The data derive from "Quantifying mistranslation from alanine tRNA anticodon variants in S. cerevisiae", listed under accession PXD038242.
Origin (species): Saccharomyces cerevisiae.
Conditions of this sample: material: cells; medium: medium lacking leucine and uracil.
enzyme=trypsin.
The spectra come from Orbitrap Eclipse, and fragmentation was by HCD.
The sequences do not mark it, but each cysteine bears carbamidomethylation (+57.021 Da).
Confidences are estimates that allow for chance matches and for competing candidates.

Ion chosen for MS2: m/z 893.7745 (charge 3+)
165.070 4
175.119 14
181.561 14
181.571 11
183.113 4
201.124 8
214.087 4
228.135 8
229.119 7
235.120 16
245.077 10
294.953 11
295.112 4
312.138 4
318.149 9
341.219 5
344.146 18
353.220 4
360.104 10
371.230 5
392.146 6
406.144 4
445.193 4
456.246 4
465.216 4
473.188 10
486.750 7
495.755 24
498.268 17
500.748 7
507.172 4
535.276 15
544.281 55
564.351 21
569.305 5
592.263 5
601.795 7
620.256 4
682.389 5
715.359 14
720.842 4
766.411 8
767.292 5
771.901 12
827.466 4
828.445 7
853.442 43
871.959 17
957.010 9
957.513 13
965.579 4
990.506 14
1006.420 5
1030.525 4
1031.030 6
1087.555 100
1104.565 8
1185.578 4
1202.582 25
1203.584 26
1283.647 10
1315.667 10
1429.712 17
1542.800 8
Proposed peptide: LDDEFM(ox)K(ac)SLLNIDPHSSDYLIR
Reliability: near certain
PTMs: oxidation on M6 and acetylation on K7; Molecular formula: C118H183N29O40S; Backbone bonds with an ion: 17 of 21; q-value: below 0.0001; Protein: Eukaryotic translation initiation factor 3 subunit C (NIP1, P32497); Location: 376-397
What each peak is:
mz,ion
175.119,y1
564.351,y4
766.411,y6
853.442,y7
990.506,y8
495.755,y8 2+
1087.555,y9
544.281,y9 2+
1202.582,y10
601.795,y10 2+
1315.667,y11
1429.712,y12
715.359,y12 2+
1542.800,y13
771.901,y13 2+
828.445,y14 2+
871.959,y15 2+
957.010,y16 2+
1030.525,y17 2+
229.119,b2
344.146,b3
473.188,b4
620.256,b5
767.292,b6
486.750,y8-H2O 2+
535.276,y9-H2O 2+
1006.420,b8-H2O
201.124,a2
445.193,a4
592.263,a5
228.135,int(LN)
235.120,int(PH)
245.077,int(DE)
295.112,int(FM(ox))
318.149,int(M(ox)K(ac))
341.219,int(LLN)
353.220,int(K(ac)SL-H2O)
360.104,int(DDE)
371.230,int(K(ac)SL)
392.146,int(DEF)
456.246,int(LNID)
465.216,int(FM(ox)K(ac))
507.172,int(DDEF)
957.513,y16 2+ M+1
1031.030,y17 2+ M+1
1203.584,y10 M+1